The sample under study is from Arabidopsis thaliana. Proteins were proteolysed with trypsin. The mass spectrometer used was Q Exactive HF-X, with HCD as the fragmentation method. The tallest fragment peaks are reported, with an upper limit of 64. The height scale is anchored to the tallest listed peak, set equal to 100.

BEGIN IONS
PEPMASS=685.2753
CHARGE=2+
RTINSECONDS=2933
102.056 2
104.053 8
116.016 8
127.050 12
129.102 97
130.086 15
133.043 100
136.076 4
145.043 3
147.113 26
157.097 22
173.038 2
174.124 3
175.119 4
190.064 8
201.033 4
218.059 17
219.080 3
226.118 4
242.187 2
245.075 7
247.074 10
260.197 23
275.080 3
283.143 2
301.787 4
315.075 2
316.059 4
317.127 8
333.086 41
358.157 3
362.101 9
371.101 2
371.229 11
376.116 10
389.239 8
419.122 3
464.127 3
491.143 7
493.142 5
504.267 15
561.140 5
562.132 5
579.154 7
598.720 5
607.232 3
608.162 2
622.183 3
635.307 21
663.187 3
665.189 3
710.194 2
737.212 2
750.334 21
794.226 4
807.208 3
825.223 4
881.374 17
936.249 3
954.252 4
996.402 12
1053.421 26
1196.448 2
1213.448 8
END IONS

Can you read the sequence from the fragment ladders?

Precursor m/z 685.2753, charge 2+, neutral mass 1368.536 Da.

y ions, from the C-terminus, starting at water plus a proton (19.018):
y1 147.113: +128.095 = K
y2 260.197: +113.084 = L/I
y3 389.239: +129.042 = E
y4 504.267: +115.028 = D
y5 635.307: +131.040 = M
y6 750.334: +115.027 = D
y7 881.374: +131.040 = M
y8 996.402: +115.028 = D
y9 1053.421: +57.019 = G
y10 1213.448: +160.027 = C(+57.02)
Whole peptide (MH+) minus the last y ion: 156.10 = a gap, perhaps R, or G + V

b ions: N-terminus first, starting mass one proton (1.007):
b ion 157.097: +156.090 = a gap, perhaps R, or G + V
b ion 317.127: +160.030 = C(+57.02)

That gives {156.090}C[+57.0215]GDMDMDELK; these steps do not settle the rest. Read L as L or I.

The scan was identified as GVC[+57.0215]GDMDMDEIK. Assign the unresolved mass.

Gap 156.090 -> GV (156.090)
Its calculated mass is 1368.536 Da, and the precursor gives 1368.536.

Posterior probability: 99%
Explained peaks: {"133.043": "immonium C(cam)", "129.102": "a2", "333.086": "internal C[+57.0215]GD", "1053.421": "y9", "147.113": "y1", "260.197": "y2", "157.097": "b2", "750.334": "y6", "635.307": "y5", "218.059": "internal C[+57.0215]G", "881.374": "y7", "504.267": "y4", "130.086": "y1-NH3", "996.402": "y8", "371.229": "y3-H2O", "247.074": "internal DM", "376.116": "internal MDE", "362.101": "internal DMD", "1213.448": "y10", "317.127": "b3", "389.239": "y3", "104.053": "immonium M", "190.064": "internal C[+57.0215]G-CO", "491.143": "internal DMDE", "245.075": "internal DE", "493.142": "internal DMDM", "598.720": "y10-NH3 2+", "419.122": "internal GDMD", "464.127": "internal C[+57.0215]GDM", "607.232": "y10 2+", "219.080": "internal DM-CO", "242.187": "y2-H2O", "102.056": "immonium E"}